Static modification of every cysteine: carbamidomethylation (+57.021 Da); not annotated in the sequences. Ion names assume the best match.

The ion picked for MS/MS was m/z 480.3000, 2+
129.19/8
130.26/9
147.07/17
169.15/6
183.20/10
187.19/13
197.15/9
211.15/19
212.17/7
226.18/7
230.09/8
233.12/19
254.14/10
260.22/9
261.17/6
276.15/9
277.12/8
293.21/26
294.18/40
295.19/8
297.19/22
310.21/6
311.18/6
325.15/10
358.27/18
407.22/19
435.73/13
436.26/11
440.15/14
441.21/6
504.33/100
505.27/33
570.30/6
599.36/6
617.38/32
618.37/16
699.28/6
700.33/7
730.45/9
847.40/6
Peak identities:
- y1 +K, 147.07
- y2 +F, 294.18
- y3 +L, 407.22
- y4 +P, 504.33
- y5 +I, 617.38
- y6 +L, 730.45
- b2 +AG, 129.19
- b3 +T, 230.09
- y2-H2O, 276.15
- y5-H2O, 599.36
- y8-H2O²⁺, 435.73
- b4-H2O, 325.15
- y4 M+1, 505.27
- y5 M+1, 618.37
ID: AGTLIPLFK
Confidence in the match: 99%
Precursor mass error: +0.3 ppm
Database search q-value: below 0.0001
From protein: TPR repeat (Tery_3950, Q10XP6)
Residues: 22-30
Precursor neutral mass: 958.585 Da
Order taken from the database: A1-G2

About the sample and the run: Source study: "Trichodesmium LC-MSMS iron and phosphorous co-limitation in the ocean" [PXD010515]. Origin (species): Trichodesmium erythraeum IMS101. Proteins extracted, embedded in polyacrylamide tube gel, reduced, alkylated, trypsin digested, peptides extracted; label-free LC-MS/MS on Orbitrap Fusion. The sample: strain: IMS101. The protease here was trypsin. Which instrument? Orbitrap Fusion. Fragments were measured at unit resolution, so match them within 0.5 m/z.